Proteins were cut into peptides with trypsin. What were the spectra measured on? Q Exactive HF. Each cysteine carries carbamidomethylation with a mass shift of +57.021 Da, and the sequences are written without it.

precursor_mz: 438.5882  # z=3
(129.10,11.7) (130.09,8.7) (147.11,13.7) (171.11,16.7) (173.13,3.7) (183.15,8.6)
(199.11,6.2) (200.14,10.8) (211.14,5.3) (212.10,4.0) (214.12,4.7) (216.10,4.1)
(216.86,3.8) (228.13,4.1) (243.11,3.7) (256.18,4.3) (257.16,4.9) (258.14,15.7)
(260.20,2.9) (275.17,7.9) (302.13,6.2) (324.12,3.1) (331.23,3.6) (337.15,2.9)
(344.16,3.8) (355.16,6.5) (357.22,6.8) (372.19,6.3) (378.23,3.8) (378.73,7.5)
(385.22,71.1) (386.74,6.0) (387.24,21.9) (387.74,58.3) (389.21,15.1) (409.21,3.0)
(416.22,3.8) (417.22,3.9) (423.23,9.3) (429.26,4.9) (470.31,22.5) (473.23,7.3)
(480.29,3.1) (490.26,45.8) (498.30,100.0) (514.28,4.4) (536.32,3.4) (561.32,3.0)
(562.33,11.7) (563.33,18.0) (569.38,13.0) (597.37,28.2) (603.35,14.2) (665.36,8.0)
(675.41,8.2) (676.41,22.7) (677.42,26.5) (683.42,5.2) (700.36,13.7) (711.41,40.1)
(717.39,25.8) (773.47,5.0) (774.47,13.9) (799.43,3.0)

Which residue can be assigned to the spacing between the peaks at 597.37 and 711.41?
A difference of 114.04 is observed; it matches asparagine (N), residue mass 114.04.

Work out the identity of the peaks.
200.14 = internal NI-CO, 214.12 = internal VN, 216.10 = internal TN, 228.13 = internal NI, 256.18 = b2+, 257.16 = y2-H2O+, 258.14 = y2-NH3+, 275.17 = y2+, 357.22 = a3+, 372.19 = y3-NH3+, 385.22 = b3+, 389.21 = y3+, 470.31 = a4+, 473.23 = y4-NH3+, 480.29 = b4-H2O+, 490.26 = y4+, 498.30 = b4+, 569.38 = a5+, 597.37 = b5+, 603.35 = y5+, 683.42 = a6+, 700.36 = y6-NH3+, 711.41 = b6+, 717.39 = y6+, 799.43 = y7-NH3+

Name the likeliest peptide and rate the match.
* RVEIVNITNKQ [99%]